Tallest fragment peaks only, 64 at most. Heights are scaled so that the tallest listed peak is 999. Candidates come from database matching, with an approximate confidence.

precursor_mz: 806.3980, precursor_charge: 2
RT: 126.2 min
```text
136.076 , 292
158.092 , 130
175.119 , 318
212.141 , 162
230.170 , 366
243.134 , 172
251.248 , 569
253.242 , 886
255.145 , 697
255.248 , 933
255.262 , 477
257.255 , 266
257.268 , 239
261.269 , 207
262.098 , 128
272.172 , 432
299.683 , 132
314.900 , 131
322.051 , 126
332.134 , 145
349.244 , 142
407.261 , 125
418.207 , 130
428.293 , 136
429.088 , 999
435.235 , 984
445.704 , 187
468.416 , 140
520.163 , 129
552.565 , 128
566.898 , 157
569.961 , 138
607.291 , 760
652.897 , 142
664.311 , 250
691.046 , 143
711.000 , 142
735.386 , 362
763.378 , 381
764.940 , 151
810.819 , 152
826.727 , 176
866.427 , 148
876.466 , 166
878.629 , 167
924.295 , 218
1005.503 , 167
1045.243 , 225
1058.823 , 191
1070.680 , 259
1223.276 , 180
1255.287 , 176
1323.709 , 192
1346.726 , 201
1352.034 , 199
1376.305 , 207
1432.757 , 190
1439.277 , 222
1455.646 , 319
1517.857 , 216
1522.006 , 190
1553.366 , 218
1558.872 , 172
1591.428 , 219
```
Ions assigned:
ion	m/z
y1	175.119
y2	272.172
y3	435.235
b3	607.291
b4	664.311
b5	763.378
b6	876.466
b7	1005.503
y1-NH3	158.092
y2-NH3	255.145
y3-NH3	418.207
a1	349.244
a5	735.386
immonium Y	136.076
intact tag	230.170
Top hit: [+229.1629]-FDDGVLEGDYPR
Chance of being right: 99%
PTMs: a TMT 6/10/11-plex tag on the N-terminus
Molecular formula: C69[13C]4H107N16[15N]O24
Calculated monoisotopic mass: 1610.7779 Da
Intensity explained: 32%
Backbone bonds with an ion: 8 of 11
Precursor neutral mass: 1610.781 Da

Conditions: Organism(s): Cyprinodon variegatus. The sample: run type: fraction series; material: liver; sex: male; TMT mix: 5 ethinyl estradiol 100 ng/L pools and 5 solvent control (DMSO) pools; time: 7 days exposure. The proteins underwent trypsin digestion. Recorded on LTQ Orbitrap Elite.